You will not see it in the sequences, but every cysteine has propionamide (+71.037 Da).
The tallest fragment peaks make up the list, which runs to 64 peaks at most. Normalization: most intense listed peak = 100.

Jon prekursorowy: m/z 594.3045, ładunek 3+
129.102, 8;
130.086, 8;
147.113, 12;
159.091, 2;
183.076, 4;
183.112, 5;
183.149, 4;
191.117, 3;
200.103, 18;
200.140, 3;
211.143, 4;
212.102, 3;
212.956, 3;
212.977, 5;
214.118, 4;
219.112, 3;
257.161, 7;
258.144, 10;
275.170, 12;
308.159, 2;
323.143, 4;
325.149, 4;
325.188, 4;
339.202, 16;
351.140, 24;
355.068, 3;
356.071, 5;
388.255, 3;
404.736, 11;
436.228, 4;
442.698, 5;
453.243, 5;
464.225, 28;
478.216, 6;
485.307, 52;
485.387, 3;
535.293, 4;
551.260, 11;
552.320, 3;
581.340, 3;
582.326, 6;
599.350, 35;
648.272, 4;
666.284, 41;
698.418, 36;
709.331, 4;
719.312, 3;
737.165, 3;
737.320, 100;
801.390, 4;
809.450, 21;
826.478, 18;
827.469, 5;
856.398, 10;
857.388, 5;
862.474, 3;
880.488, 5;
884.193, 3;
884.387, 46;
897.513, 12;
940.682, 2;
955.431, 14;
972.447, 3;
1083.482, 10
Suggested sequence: [+27.9949]-GQHLSDAFAQVNPLQK 0.85
Modifications: formylation on the N-terminus; Chemical formula: C78H121N23O25; Theoretical neutral mass: 1779.8904 Da; Intensity explained: 87%; Bonds covered: 13 of 15; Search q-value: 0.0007; Taxon: Bos taurus
Fragment annotation:
b7 737.320
y4 485.307
b8 884.387
b6 666.284
y6 698.418
y5 599.350
b4 464.225
b3 351.140
y7-NH3 809.450
y7 826.478
internal AQ 200.103
internal PLQ 339.202
b9 955.431
y8 897.513
y2 275.170
y1 147.113
b5 551.260
a8 856.398
b10 1083.482
y2-NH3 258.144
y1-H2O 129.102
y1-NH3 130.086
y2-H2O 257.161
y5-NH3 582.326
b9++ 478.216
y8-NH3 880.488
internal NPLQ 453.243
b8++ 442.698
internal PL-CO 183.149
internal VN 214.118
a4 436.228
internal NPL 325.188
internal PL 211.143
b6-H2O 648.272
a3 323.143
internal NP 212.102
b7-H2O 719.312
y3 388.255
internal AF 219.112
internal AF-CO 191.117

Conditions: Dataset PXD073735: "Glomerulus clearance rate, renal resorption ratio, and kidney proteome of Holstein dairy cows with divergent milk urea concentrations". Species sampled: Bos taurus. Conditions of this sample: strain: German Holstein; material: kidney cortex and medulla; medium: total mixed ration, 15% crude protein. Digestion: trypsin. MS used: Q Exactive HF.